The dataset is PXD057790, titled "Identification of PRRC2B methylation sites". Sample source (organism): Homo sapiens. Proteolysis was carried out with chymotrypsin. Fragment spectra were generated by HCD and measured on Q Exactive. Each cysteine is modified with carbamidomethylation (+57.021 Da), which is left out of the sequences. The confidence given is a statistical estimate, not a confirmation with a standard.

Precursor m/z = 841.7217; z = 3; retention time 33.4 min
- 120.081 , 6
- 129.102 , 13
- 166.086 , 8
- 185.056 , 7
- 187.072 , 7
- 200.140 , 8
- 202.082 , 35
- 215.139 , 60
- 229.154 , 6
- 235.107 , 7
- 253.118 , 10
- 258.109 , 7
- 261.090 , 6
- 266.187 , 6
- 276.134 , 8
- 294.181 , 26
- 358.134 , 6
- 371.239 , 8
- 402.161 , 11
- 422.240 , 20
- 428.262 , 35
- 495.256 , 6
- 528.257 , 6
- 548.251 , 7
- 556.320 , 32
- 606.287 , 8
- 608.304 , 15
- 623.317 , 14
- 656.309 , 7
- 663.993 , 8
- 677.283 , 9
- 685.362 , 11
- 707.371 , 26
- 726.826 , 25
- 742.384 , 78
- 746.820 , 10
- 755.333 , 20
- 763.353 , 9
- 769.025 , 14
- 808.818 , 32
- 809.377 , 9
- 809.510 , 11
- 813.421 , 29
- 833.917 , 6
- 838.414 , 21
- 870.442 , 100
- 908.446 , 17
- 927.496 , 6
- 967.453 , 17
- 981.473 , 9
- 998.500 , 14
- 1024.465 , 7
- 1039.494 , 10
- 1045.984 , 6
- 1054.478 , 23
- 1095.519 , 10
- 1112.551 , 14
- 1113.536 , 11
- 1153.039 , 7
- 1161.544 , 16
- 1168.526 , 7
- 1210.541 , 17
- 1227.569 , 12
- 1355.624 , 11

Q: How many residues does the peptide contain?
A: 25 residues in total.

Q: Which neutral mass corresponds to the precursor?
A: With 1.00728 as the proton mass, (m/z − 1.00728) × 3 = 2522.143 Da.

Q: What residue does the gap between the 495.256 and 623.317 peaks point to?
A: Subtraction gives 128.061, which matches the residue mass of glutamine (Q) (128.059).

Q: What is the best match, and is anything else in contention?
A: SNPPVQGEVMEGADNQGAGEQGRPV (confidence 0.99)

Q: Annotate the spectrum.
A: b2-NH3 = 185.056; int(GE) = 187.072; b2 = 202.082; y2 = 215.139; int(EQ) = 258.109; int(ME) = 261.090; int(PPV) = 294.181; int(DNQ) = 358.134; y3 = 371.239; int(PPVQ) = 422.240; y4 = 428.262; b5 = 495.256; y5 = 556.320; b6-NH3 = 606.287; int(PPVQGE) = 608.304; b6 = 623.317; y6 = 685.362; y7 = 742.384; b8 = 809.377; y8 = 813.421; y9 = 870.442; b9 = 908.446; y10-NH3 = 981.473; y10 = 998.500; b10 = 1039.494; y11-NH3 = 1095.519; y11 = 1112.551; y23-NH3 2+ = 1153.039; y23 2+ = 1161.544; b11 = 1168.526; y12-NH3 = 1210.541; y12 = 1227.569; y14 = 1355.624

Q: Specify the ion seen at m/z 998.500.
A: Ion y10 is the peak at m/z 998.500: the last 10 residues (QGAGEQGRPV), charge 1+.

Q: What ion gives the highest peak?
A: That's y9 at m/z 870.442, in other words the last 9 residues (GAGEQGRPV), charge 1+.

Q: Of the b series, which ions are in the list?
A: b2, b5, b6, b8, b9, b10 and b11.